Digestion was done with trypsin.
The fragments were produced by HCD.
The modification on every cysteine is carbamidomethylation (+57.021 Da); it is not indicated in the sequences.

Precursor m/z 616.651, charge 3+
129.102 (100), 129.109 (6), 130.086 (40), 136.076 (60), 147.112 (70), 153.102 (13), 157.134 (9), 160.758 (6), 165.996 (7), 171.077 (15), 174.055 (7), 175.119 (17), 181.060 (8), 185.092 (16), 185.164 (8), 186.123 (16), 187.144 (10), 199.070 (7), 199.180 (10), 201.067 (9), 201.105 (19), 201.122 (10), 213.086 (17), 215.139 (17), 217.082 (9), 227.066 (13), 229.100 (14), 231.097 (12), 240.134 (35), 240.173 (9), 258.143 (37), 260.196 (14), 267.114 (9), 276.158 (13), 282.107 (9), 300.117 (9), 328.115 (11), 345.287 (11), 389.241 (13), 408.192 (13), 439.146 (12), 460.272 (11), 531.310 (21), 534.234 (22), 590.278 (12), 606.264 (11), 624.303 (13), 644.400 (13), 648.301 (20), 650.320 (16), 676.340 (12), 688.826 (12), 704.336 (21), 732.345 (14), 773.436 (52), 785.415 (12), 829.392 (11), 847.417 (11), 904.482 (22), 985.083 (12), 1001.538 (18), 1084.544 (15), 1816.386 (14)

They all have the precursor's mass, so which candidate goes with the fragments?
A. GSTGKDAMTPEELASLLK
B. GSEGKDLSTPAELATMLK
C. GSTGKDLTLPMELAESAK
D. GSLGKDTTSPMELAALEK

(D)
The b and y ion matches total 3 for A, 2 for B, 1 for C and 11 for D.

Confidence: 99%
Assigned peaks:
m/z 129.102: y1-H2O
m/z 130.086: y1-NH3
m/z 147.112: y1
m/z 240.134: b3-H2O
m/z 258.143: b3
m/z 276.158: y2
m/z 389.241: y3
m/z 460.272: y4
m/z 531.310: y5
m/z 644.400: y6
m/z 650.320: b13-H2O++
m/z 773.436: y7
m/z 829.392: b9-H2O
m/z 847.417: b9
m/z 904.482: y8
m/z 1001.538: y9